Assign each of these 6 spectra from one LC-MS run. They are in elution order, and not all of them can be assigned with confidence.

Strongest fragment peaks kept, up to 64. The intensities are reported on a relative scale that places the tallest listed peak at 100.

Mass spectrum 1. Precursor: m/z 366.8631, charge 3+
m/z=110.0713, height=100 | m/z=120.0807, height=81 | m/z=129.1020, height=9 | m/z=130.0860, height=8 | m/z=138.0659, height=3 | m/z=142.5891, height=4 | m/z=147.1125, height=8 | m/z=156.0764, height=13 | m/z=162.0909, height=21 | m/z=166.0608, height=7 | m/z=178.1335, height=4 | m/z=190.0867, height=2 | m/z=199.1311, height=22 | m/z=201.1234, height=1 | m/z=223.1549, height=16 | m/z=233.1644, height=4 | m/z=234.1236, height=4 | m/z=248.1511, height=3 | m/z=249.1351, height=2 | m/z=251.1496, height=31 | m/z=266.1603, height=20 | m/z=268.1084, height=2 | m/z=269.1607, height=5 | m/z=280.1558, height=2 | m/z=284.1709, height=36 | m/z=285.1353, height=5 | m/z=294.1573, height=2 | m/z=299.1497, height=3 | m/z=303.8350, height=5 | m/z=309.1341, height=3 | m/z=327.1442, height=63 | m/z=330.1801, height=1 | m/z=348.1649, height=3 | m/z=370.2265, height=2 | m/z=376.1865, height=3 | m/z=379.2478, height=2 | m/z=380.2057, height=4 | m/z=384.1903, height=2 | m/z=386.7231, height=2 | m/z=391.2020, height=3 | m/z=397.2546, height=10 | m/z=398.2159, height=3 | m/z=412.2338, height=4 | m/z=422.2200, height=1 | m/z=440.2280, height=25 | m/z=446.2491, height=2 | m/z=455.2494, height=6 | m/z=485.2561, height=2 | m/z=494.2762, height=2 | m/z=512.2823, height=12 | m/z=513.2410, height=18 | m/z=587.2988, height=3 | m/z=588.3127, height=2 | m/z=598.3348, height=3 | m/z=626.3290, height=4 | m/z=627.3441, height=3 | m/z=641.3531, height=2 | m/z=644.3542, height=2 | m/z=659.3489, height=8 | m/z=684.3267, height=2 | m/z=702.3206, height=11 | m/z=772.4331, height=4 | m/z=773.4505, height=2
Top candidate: [+42.0106]-FHLFDIHK [0.99]
Calculated mass: 1097.5658 Da
Precursor mass error: +1.5 ppm
Source protein: Protein O-mannose kinase (POMK, Q9H5K3)
Position in protein: 304-311
Protein's organism: Homo sapiens
Neutral mass: 1097.567 Da
Ions assigned: y1 at 147.1125 | y2 at 284.1709 | y2++ at 142.5891 | y3 at 397.2546 | y3++ at 199.1311 | y4 at 512.2823 | y5 at 659.3489 | y5++ at 330.1801 | y6 at 772.4331 | y6++ at 386.7231 | y7++ at 455.2494 | y7+++ at 303.8350 | b1 at 190.0867 | b2 at 327.1442 | b3 at 440.2280 | b4 at 587.2988 | b5 at 702.3206 | y1-H2O at 129.1020 | y1-NH3 at 130.0860 | y2-H2O at 266.1603 | y4-H2O at 494.2762 | y7-H2O++ at 446.2491 | b2-H2O at 309.1341 | b3-H2O at 422.2200 | a1 at 162.0909 | a2 at 299.1497 | a3 at 412.2338 | internal HL-CO at 223.1549 | internal HL at 251.1496 | internal LFD at 376.1865 | internal HLF at 398.2159 | internal HLFD at 513.2410 | immonium H at 110.0713 | immonium F at 120.0807

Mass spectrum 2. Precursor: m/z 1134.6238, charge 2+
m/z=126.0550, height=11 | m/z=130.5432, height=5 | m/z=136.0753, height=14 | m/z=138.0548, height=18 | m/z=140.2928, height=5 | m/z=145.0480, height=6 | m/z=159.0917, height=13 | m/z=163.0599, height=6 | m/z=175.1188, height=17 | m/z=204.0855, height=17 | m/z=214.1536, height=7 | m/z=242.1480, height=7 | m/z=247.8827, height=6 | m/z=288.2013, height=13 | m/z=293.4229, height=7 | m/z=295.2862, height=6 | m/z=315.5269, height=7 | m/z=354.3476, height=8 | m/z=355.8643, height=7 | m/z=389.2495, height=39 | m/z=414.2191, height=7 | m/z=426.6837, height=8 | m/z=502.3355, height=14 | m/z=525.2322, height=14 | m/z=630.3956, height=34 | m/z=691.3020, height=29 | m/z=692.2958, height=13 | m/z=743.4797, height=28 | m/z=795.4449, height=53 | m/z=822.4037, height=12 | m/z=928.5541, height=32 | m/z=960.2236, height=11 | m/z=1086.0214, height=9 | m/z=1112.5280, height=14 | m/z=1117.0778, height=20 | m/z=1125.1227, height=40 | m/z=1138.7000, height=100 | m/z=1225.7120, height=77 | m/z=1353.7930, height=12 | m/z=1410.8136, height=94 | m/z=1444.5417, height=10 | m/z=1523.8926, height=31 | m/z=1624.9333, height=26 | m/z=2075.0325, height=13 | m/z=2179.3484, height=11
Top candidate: QLENGTTLGQSPLGQIQLTIR as its M+1 isotope [0.90]
Calculated mass: 2266.2281 Da
Source protein: Extended synaptotagmin-2 (ESYT2, A0FGR8)
Position in protein: 775-795
Protein's organism: Homo sapiens
Neutral mass: 2267.233 Da (M+1 peak)
Ions assigned: y1 at 175.1188 | y2 at 288.2013 | y3 at 389.2495 | y4 at 502.3355 | y5 at 630.3956 | y6 at 743.4797 | y8 at 928.5541 | y10 at 1138.7000 | y11 at 1225.7120 | y12 at 1353.7930 | y13 at 1410.8136 | y14 at 1523.8926 | y15 at 1624.9333 | b2 at 242.1480 | b5-NH3 at 525.2322 | b11-NH3 at 1112.5280 | a2 at 214.1536 | parent-H2O++ at 1125.1227

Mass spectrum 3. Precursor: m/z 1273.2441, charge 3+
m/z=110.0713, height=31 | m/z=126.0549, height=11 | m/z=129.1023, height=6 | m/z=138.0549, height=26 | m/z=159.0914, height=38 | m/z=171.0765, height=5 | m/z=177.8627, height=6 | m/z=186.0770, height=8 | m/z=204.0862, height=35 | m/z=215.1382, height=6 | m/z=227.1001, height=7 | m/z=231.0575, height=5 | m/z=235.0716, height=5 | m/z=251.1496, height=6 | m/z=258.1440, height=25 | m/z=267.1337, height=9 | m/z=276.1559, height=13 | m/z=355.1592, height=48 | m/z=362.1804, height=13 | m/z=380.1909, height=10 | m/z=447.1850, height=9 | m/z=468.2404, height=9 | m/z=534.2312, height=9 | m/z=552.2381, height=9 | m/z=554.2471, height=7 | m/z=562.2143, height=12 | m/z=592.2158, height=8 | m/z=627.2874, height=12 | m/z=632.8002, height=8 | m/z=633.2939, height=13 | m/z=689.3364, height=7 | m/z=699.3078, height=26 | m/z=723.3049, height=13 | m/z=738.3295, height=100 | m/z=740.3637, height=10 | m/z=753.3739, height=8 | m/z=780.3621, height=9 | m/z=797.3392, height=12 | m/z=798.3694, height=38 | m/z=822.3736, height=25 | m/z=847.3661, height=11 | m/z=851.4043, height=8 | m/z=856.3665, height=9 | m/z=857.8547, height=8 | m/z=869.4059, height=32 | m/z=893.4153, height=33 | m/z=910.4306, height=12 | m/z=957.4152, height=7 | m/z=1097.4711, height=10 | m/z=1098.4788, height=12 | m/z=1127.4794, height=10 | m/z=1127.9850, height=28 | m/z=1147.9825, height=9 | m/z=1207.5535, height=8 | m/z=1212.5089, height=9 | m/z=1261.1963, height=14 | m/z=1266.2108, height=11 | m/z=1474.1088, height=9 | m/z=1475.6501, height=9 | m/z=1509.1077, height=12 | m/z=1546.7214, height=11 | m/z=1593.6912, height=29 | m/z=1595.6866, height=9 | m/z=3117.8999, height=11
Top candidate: [+42.0106]-ELHGDFVAPEQLWPYGEDVPFHDDLMPSYDEK [0.90]
Calculated mass: 3816.6930 Da
Precursor mass error: +4.6 ppm
Source protein: Protein O-mannose kinase (POMK, Q9H5K3)
Position in protein: 248-279
Protein's organism: Homo sapiens
Neutral mass: 3816.710 Da
Ions assigned: y2 at 276.1559 | y4 at 554.2471 | y6 at 738.3295 | y9 at 1097.4711 | y10 at 1212.5089 | y13 at 1593.6912 | y13++ at 797.3392 | y19++ at 1127.4794 | b11++ at 633.2939 | y1-H2O at 129.1023 | y2-H2O at 258.1440 | b2-H2O at 267.1337 | b6-H2O at 723.3049 | b7-H2O at 822.3736 | b8-H2O at 893.4153 | b13-H2O at 1546.7214 | internal PEQ at 355.1592 | internal PYGE at 447.1850 | internal PYGED at 562.2143 | immonium H at 110.0713 | immonium W at 159.0914 | y9 isotope at 1098.4788

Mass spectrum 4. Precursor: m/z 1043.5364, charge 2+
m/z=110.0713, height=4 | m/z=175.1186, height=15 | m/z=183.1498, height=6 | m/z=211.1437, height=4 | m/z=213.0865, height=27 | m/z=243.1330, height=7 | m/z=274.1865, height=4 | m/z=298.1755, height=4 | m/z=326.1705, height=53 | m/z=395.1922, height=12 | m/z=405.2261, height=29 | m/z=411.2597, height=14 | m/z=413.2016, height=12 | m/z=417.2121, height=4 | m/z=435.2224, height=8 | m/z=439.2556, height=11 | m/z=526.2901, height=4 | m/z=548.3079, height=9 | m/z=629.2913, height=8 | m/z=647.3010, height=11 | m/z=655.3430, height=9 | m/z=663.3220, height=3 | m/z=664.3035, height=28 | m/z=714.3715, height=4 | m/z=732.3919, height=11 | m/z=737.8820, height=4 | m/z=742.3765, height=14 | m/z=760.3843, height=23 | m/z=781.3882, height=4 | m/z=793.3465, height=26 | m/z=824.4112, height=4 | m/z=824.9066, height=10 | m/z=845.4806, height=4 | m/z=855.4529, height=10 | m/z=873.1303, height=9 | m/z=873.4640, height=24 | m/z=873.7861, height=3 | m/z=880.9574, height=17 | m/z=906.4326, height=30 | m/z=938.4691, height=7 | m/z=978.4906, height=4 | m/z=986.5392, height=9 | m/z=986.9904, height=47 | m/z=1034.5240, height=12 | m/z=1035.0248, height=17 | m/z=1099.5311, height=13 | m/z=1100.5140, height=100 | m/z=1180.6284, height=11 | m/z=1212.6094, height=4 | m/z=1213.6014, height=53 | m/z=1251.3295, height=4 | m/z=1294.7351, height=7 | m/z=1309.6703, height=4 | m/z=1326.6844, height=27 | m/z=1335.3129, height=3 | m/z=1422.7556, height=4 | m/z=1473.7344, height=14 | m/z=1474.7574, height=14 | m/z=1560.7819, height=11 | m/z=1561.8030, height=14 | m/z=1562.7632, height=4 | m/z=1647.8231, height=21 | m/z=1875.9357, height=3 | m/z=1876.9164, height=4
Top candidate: IPDISSFLLGHIEGSDMVR [0.99]
Calculated mass: 2085.0565 Da
Precursor mass error: +0.8 ppm
Source protein: Protein O-mannose kinase (POMK, Q9H5K3)
Position in protein: 285-303
Protein's organism: Homo sapiens
Neutral mass: 2085.058 Da
Ions assigned: y1 at 175.1186 | y2 at 274.1865 | y3 at 405.2261 | y6 at 664.3035 | y7 at 793.3465 | y8 at 906.4326 | y10 at 1100.5140 | y11 at 1213.6014 | y12 at 1326.6844 | y13 at 1473.7344 | y14 at 1560.7819 | y15 at 1647.8231 | y15++ at 824.4112 | y16++ at 880.9574 | y17 at 1875.9357 | y17++ at 938.4691 | y18++ at 986.9904 | b2 at 211.1437 | b3 at 326.1705 | b4 at 439.2556 | b5 at 526.2901 | b7 at 760.3843 | b8 at 873.4640 | b9 at 986.5392 | b11 at 1180.6284 | b13 at 1422.7556 | y12-NH3 at 1309.6703 | y12-NH3++ at 655.3430 | y18-NH3++ at 978.4906 | b7-H2O at 742.3765 | b8-H2O at 855.4529 | a2 at 183.1498 | a3 at 298.1755 | a4 at 411.2597 | a7 at 732.3919 | a8 at 845.4806 | parent-H2O++ at 1034.5240 | parent-NH3++ at 1035.0248 | internal PD at 213.0865 | internal IE at 243.1330 | internal PDIS at 413.2016 | internal ISSF at 435.2224 | internal PDISSF at 647.3010 | immonium H at 110.0713

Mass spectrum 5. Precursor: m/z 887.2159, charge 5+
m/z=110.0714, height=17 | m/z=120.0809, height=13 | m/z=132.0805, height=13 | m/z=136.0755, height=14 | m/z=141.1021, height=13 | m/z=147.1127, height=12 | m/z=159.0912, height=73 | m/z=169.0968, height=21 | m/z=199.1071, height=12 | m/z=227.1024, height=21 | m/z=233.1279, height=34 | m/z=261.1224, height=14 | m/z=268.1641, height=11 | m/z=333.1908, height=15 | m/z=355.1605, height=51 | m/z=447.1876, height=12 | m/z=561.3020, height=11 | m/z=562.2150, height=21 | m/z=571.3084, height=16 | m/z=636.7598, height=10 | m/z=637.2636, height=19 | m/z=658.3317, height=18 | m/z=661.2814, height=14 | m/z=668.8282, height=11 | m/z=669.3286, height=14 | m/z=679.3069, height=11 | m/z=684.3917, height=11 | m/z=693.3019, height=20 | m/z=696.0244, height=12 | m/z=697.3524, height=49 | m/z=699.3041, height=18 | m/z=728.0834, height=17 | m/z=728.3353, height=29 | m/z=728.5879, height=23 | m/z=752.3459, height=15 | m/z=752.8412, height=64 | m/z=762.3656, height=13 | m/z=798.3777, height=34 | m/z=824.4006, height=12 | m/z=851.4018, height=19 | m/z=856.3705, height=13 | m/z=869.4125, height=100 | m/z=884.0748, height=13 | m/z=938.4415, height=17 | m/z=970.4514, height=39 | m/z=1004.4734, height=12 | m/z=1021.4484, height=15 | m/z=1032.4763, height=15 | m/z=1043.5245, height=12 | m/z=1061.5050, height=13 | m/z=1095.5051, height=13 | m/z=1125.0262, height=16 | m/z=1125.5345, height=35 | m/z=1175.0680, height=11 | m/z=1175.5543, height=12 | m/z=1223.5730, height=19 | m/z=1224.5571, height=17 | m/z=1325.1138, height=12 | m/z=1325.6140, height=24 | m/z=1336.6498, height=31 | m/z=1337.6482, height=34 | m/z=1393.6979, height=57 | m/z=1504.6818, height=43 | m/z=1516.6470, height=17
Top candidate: ELHGDFVAPEQLWPYGEDVPFHDDLMPSYDEKIDIWK as its M+1 isotope [0.80]; or ELHGDFVAPEQ[+0.9840]LWPYGEDVPFHDDLMPSYDEKIDIWK [0.10]
A deamidated peptide is hard to tell from a heavier isotope of the unmodified one.
Source protein: Protein O-mannose kinase (POMK, Q9H5K3)
Position in protein: 248-284
Protein's organism: Homo sapiens
Neutral mass: 4431.043 Da (M+1 peak)
Ions assigned (top candidate): y1 at 147.1127 | y2 at 333.1908 | y4 at 561.3020 | y6+++ at 268.1641 | y11 at 1393.6979 | y11++ at 697.3524 | y18++ at 1125.0262 | y22++ at 1325.1138 | y24+++ at 970.4514 | y25+++ at 1032.4763 | b6 at 699.3041 | b7 at 798.3777 | b8 at 869.4125 | b10 at 1095.5051 | b11 at 1223.5730 | b12 at 1336.6498 | b12++ at 668.8282 | b8-H2O at 851.4018 | internal AP-CO at 141.1021 | internal AP at 169.0968 | internal PE-CO at 199.1071 | internal PE at 227.1024 | internal PY-CO at 233.1279 | internal PY at 261.1224 | internal PEQ at 355.1605 | internal PYGE at 447.1876 | internal PYGED at 562.2150 | internal PYGEDV at 661.2814 | immonium H at 110.0714 | immonium F at 120.0809 | immonium Y at 136.0755 | immonium W at 159.0912 | b12++ isotope at 669.3286 | y18++ isotope at 1125.5345 | y22++ isotope at 1325.6140 | b12 isotope at 1337.6482

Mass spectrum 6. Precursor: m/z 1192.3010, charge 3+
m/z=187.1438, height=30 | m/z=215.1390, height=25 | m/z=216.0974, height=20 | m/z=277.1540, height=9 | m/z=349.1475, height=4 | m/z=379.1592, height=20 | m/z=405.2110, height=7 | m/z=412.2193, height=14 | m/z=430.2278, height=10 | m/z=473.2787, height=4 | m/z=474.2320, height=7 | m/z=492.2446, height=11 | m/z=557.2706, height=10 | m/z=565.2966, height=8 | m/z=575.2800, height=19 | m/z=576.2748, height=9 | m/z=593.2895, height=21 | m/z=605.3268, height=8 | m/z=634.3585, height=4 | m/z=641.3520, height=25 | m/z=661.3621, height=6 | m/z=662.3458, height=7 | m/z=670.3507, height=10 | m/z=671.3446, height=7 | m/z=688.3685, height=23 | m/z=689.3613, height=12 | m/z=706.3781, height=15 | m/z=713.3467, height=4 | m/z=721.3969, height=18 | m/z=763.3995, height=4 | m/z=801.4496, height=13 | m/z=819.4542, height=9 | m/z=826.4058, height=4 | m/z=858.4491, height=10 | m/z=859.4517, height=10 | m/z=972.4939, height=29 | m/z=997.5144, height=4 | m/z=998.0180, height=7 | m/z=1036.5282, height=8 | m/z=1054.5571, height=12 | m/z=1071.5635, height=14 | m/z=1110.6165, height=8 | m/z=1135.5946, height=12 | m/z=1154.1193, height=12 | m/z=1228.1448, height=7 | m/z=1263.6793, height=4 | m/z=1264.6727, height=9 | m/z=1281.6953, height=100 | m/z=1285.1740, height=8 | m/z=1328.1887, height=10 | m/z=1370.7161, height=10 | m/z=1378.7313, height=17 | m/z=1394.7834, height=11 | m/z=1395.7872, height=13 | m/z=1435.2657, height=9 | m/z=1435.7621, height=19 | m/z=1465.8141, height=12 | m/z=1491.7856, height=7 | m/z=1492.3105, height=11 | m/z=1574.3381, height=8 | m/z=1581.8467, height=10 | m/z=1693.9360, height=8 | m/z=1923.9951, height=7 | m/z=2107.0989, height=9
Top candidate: TLSQYLLTSNFSILANDLDALPLVNHSSGMLVK [0.99]
Calculated mass: 3573.8753 Da
Precursor mass error: +1.6 ppm
Source protein: Protein O-mannose kinase (POMK, Q9H5K3)
Position in protein: 211-243
Protein's organism: Homo sapiens
Neutral mass: 3573.881 Da
Ions assigned: y6 at 634.3585 | y7 at 721.3969 | y8 at 858.4491 | y9 at 972.4939 | y10 at 1071.5635 | y12 at 1281.6953 | y12++ at 641.3520 | y13 at 1394.7834 | y14 at 1465.8141 | y16 at 1693.9360 | y19++ at 997.5144 | y20 at 2107.0989 | y21++ at 1110.6165 | y22++ at 1154.1193 | y25++ at 1328.1887 | y26++ at 1378.7313 | y27++ at 1435.2657 | y28++ at 1491.7856 | b2 at 215.1390 | b4 at 430.2278 | b5 at 593.2895 | b6 at 706.3781 | b7 at 819.4542 | b14 at 1581.8467 | y4-NH3 at 473.2787 | y12-H2O at 1263.6793 | y12-NH3 at 1264.6727 | b4-H2O at 412.2193 | b5-H2O at 575.2800 | b5-NH3 at 576.2748 | b6-H2O at 688.3685 | b6-NH3 at 689.3613 | b7-H2O at 801.4496 | a2 at 187.1438 | a5 at 565.2966 | internal SQ at 216.0974 | internal YL at 277.1540 | internal SNF at 349.1475 | internal SQY at 379.1592 | internal QYL at 405.2110 | internal LSQY at 492.2446 | y8 isotope at 859.4517 | y19++ isotope at 998.0180 | y13 isotope at 1395.7872 | y27++ isotope at 1435.7621

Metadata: Organism: Homo sapiens. The digest was prepared with trypsin. Fragmentation mode: HCD.